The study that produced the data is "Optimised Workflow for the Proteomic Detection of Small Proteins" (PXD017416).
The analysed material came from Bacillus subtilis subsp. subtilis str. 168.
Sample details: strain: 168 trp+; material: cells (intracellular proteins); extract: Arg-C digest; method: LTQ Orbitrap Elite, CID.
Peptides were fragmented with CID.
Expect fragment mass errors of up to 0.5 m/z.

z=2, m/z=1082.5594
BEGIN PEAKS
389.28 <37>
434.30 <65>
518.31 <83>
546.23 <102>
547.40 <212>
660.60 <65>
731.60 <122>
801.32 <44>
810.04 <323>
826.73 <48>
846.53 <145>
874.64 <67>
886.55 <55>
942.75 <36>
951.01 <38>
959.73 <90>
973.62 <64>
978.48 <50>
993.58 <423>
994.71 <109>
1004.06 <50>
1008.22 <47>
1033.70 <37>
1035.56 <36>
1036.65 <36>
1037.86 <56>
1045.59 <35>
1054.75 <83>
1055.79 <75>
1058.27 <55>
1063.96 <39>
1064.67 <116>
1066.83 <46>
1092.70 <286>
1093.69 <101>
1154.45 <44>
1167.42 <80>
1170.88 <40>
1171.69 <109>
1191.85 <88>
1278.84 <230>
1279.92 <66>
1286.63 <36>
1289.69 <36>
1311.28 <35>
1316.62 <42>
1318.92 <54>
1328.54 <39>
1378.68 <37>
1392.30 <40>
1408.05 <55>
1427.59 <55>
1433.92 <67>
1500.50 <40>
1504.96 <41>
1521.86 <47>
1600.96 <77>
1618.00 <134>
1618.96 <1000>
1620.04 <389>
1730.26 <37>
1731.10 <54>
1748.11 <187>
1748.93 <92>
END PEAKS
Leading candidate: VFGIEPNESVVFDAILMQR
Match probability: 0.99
Modifications: none
Precursor error: +0.4 ppm
Matched intensity: 74%
Backbone bonds with an ion: 13 of 18
From protein: Large ribosomal subunit protein uL4 (rplD, P42921)
Location: 23-41
Organism: Bacillus subtilis
Observed mass: 2163.104 Da
Peptide ends: one end was not made by the enzyme
Explained peaks: 1618.96 (y14), 993.58 (y8), 1620.04 (y14 iso1), 810.04 (y14²⁺), 1092.70 (y9), 1278.84 (y11), 547.40 (y4), 1748.11 (y15), 846.53 (y7), 1618.00 (b15), 731.60 (y6), 1171.69 (b11), 994.71 (y8 iso1), 1093.69 (y9 iso1), 1748.93 (y15 iso1), 959.73 (y17²⁺), 1191.85 (y10), 1054.75 (b10-H2O), 518.31 (a5), 874.64 (y15²⁺), 1433.92 (b13), 1279.92 (y11 iso1), 434.30 (y3), 660.60 (y5), 973.62 (b9), 886.55 (b8), 1318.92 (b12), 1731.10 (b16), 1521.86 (y13), 389.28 (a4)